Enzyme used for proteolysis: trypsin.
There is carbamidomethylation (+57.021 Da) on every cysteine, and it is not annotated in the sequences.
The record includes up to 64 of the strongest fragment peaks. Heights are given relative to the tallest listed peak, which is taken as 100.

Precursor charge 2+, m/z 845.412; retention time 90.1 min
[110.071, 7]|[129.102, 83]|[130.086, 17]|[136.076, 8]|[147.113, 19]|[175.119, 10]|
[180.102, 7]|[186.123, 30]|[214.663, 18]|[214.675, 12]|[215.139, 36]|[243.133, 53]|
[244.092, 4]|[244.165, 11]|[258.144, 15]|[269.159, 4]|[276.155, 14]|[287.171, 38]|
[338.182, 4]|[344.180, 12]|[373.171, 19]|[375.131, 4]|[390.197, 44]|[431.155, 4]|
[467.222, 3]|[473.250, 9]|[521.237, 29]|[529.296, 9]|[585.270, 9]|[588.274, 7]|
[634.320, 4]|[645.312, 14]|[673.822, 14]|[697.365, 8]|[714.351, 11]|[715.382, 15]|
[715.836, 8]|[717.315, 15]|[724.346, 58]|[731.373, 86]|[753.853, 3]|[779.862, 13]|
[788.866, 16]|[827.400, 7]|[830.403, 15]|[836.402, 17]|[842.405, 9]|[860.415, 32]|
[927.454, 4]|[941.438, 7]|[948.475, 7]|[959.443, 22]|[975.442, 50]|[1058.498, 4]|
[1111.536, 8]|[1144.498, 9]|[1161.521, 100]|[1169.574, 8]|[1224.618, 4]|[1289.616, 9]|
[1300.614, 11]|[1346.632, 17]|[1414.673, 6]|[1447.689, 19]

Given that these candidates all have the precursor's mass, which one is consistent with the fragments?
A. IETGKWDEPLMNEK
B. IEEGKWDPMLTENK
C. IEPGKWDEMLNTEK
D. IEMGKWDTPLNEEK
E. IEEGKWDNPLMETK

Option A: IETGKWDEPLMNEK. Compare the matched b and y ions: 25 for A, 7 for B, 7 for C, 8 for D and 5 for E.

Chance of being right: 99%
Explained peaks: 129.102 y(1)-H2O | 130.086 y(1)-NH3 | 147.113 y(1) | 186.123 GK internal | 215.139 a(2) | 243.133 b(2) | 244.092 NE internal | 258.144 y(2)-H2O | 269.159 TGK-H2O internal | 276.155 y(2) | 287.171 TGK internal | 344.180 b(3) | 373.171 y(3)-NH3 | 375.131 MNE internal | 390.197 y(3) | 431.155 WDE internal | 473.250 TGKW internal | 521.237 y(4) | 529.296 b(5) | 585.270 PLMNE internal | 634.320 y(5) | 645.312 y(10)(2+) | 673.822 y(11)(2+) | 697.365 b(6)-H2O | 714.351 y(6)-NH3 | 715.382 b(6) | 715.836 y(12)-NH3(2+) | 724.346 y(12)(2+) | 731.373 y(6) | 779.862 y(13)-H2O(2+) | 788.866 y(13)(2+) | 830.403 b(7) | 836.402 prec-H2O(2+) | 842.405 y(7)-H2O | 860.415 y(7) | 941.438 b(8)-H2O | 959.443 b(8) | 975.442 y(8) | 1144.498 y(9)-NH3 | 1161.521 y(9) | 1169.574 b(10) | 1289.616 y(10) | 1300.614 b(11) | 1346.632 y(11) | 1414.673 b(12) | 1447.689 y(12)